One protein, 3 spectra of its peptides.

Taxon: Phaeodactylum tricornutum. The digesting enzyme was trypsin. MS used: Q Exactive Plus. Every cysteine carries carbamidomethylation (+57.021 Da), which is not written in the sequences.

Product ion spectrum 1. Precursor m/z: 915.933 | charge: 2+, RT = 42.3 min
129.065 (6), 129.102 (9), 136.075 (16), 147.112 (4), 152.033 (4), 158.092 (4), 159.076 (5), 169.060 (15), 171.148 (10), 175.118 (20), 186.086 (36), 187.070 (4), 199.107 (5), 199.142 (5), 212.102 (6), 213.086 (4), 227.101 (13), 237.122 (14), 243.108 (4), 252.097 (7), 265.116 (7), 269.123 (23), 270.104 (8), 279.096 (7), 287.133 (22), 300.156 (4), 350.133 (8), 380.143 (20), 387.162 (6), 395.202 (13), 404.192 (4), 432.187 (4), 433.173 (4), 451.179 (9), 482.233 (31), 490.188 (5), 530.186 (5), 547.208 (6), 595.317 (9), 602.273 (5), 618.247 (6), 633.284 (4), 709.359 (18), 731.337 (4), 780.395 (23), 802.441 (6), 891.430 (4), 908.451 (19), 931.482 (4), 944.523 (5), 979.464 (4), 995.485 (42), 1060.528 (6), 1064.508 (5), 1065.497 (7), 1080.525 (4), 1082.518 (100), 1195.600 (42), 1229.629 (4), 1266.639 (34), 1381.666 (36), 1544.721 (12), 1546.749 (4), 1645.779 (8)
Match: GQTYDALSSQANISGYR (firm)
Fragment ions:
129.065 6 unassigned
129.102 9 unassigned
136.075 16 imm. Y
147.112 4 unassigned
152.033 4 unassigned
158.092 4 a2
159.076 5 int. DA-CO
169.060 15 b2-NH3
171.148 10 unassigned
175.118 20 y1
186.086 36 b2
187.070 4 int. DA
199.107 5 unassigned
199.142 5 unassigned
212.102 6 unassigned
213.086 4 unassigned
227.101 13 unassigned
237.122 14 int. TY-CO
243.108 4 unassigned
252.097 7 unassigned
265.116 7 int. TY
269.123 23 b3-H2O
270.104 8 b3-NH3
279.096 7 int. YD
287.133 22 b3
300.156 4 int. DAL
350.133 8 int. YDA
380.143 20 int. TYD
387.162 6 unassigned
395.202 13 y3
404.192 4 unassigned
432.187 4 b4-H2O
433.173 4 b4-NH3
451.179 9 int. TYDA
482.233 31 y4
490.188 5 unassigned
530.186 5 unassigned
547.208 6 b5-H2O
595.317 9 y5
602.273 5 unassigned
618.247 6 b6-H2O
633.284 4 unassigned
709.359 18 y6
731.337 4 b7-H2O
780.395 23 y7
802.441 6 unassigned
891.430 4 y8-NH3
908.451 19 y8
931.482 4 unassigned
944.523 5 unassigned
979.464 4 unassigned
995.485 42 y9
1060.528 6 unassigned
1064.508 5 y10-H2O
1065.497 7 y10-NH3
1080.525 4 unassigned
1082.518 100 y10
1195.600 42 y11
1229.629 4 unassigned
1266.639 34 y12
1381.666 36 y13
1544.721 12 y14
1546.749 4 unassigned
1645.779 8 y15

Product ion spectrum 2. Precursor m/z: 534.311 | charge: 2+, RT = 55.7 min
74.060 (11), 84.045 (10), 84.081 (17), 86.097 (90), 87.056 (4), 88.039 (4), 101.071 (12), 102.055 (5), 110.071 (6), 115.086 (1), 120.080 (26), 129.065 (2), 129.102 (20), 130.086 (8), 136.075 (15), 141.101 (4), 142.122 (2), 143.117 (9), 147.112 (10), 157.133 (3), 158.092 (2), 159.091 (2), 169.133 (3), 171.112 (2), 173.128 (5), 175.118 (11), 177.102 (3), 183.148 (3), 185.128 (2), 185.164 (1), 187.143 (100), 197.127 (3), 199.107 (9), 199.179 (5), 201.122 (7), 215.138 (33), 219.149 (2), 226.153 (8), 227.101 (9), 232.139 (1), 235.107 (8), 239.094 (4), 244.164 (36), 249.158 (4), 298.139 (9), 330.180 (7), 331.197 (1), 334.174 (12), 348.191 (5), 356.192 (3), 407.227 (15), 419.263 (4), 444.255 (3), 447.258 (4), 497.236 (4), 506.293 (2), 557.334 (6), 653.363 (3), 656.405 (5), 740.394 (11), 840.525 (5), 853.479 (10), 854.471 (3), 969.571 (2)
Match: TLISFVYPK (firm)
Fragment ions:
74.060 11 a1
84.045 10 unassigned
84.081 17 imm. K-NH3
86.097 90 imm. L/I
87.056 4 unassigned
88.039 4 unassigned
101.071 12 unassigned
102.055 5 unassigned
110.071 6 unassigned
115.086 1 unassigned
120.080 26 imm. F
129.065 2 unassigned
129.102 20 y1-H2O
130.086 8 y1-NH3
136.075 15 imm. Y
141.101 4 unassigned
142.122 2 unassigned
143.117 9 unassigned
147.112 10 y1
157.133 3 unassigned
158.092 2 unassigned
159.091 2 unassigned
169.133 3 unassigned
171.112 2 unassigned
173.128 5 int. IS-CO
175.118 11 unassigned
177.102 3 unassigned
183.148 3 unassigned
185.128 2 unassigned
185.164 1 unassigned
187.143 100 a2
197.127 3 b2-H2O
199.107 9 unassigned
199.179 5 unassigned
201.122 7 int. IS
215.138 33 b2
219.149 2 unassigned
226.153 8 y2-H2O
227.101 9 unassigned
232.139 1 unassigned
235.107 8 int. SF
239.094 4 unassigned
244.164 36 y2
249.158 4 unassigned
298.139 9 unassigned
330.180 7 int. ISF-H2O
331.197 1 unassigned
334.174 12 int. SFV
348.191 5 int. ISF
356.192 3 unassigned
407.227 15 y3
419.263 4 unassigned
444.255 3 unassigned
447.258 4 int. ISFV
497.236 4 int. SFVY
506.293 2 y4
557.334 6 unassigned
653.363 3 y5
656.405 5 unassigned
740.394 11 y6
840.525 5 unassigned
853.479 10 y7
854.471 3 unassigned
969.571 2 unassigned

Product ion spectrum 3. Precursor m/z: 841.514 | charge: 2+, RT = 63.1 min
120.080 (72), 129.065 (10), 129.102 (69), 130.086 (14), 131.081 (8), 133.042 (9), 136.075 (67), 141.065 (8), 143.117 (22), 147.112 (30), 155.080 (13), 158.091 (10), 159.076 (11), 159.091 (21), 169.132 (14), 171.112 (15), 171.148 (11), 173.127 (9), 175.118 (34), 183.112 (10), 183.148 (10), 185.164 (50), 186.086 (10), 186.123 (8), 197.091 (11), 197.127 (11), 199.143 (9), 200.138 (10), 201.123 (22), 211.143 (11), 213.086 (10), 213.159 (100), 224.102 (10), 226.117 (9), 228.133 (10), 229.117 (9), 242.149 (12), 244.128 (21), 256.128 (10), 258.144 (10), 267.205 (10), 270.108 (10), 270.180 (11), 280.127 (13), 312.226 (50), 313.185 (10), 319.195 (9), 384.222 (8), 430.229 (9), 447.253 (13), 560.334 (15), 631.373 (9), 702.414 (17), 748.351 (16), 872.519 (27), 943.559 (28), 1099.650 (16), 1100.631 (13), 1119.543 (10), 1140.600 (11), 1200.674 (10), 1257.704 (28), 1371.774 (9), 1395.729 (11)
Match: VLVIGTGVAGLAAIQTAK (firm)
Fragment ions:
120.080 72 unassigned
129.065 10 unassigned
129.102 69 y1-H2O
130.086 14 y1-NH3
131.081 8 unassigned
133.042 9 unassigned
136.075 67 unassigned
141.065 8 unassigned
143.117 22 unassigned
147.112 30 y1
155.080 13 unassigned
158.091 10 unassigned
159.076 11 unassigned
159.091 21 unassigned
169.132 14 unassigned
171.112 15 unassigned
171.148 11 unassigned
173.127 9 unassigned
175.118 34 unassigned
183.112 10 unassigned
183.148 10 unassigned
185.164 50 a2
186.086 10 unassigned
186.123 8 unassigned
197.091 11 unassigned
197.127 11 unassigned
199.143 9 unassigned
200.138 10 y2-H2O
201.123 22 y2-NH3
211.143 11 unassigned
213.086 10 unassigned
213.159 100 b2
224.102 10 unassigned
226.117 9 unassigned
228.133 10 int. GVA
229.117 9 unassigned
242.149 12 int. AGL
244.128 21 unassigned
256.128 10 unassigned
258.144 10 int. TGV
267.205 10 unassigned
270.108 10 unassigned
270.180 11 int. VIG
280.127 13 unassigned
312.226 50 b3
313.185 10 int. AIQ
319.195 9 y3
384.222 8 int. AAIQ
430.229 9 y4-NH3
447.253 13 y4
560.334 15 y5
631.373 9 y6
702.414 17 y7
748.351 16 unassigned
872.519 27 y9
943.559 28 y10
1099.650 16 y12
1100.631 13 unassigned
1119.543 10 unassigned
1140.600 11 unassigned
1200.674 10 y13
1257.704 28 y14
1371.774 9 unassigned
1395.729 11 unassigned

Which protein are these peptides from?
NAD(P) transhydrogenase, mitochondrial (PHATRDRAFT_23552, B7GC36).

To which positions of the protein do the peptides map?
TLISFVYPK (136-144), GQTYDALSSQANISGYR (173-189), VLVIGTGVAGLAAIQTAK (217-234).

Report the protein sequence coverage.
They cover 4% of the protein, 44 of its 1060 residues.